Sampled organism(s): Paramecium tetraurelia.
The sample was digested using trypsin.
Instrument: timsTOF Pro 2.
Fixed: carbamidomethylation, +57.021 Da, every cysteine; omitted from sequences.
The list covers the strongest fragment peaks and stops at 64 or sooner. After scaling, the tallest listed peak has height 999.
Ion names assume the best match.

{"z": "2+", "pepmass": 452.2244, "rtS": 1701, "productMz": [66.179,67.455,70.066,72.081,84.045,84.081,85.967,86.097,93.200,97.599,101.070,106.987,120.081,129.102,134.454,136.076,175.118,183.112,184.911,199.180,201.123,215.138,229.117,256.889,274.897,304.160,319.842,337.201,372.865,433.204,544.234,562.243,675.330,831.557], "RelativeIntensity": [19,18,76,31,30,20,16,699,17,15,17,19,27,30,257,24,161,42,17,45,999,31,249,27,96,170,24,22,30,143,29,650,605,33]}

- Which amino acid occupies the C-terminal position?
  Arginine, symbol R.

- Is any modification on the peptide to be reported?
  No, none to report.

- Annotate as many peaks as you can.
  84.045 is E-H2O immonium, 86.097 is L/I immonium, 175.118 is y1, 201.123 is a2, 229.117 is b2, 304.160 is y2, 433.204 is y3, 544.234 is y4-H2O, 562.243 is y4, 675.330 is y5

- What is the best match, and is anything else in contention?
  1. DLIEEER, almost certain

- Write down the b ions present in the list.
  b2.

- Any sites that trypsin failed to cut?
  Missed sites: 0.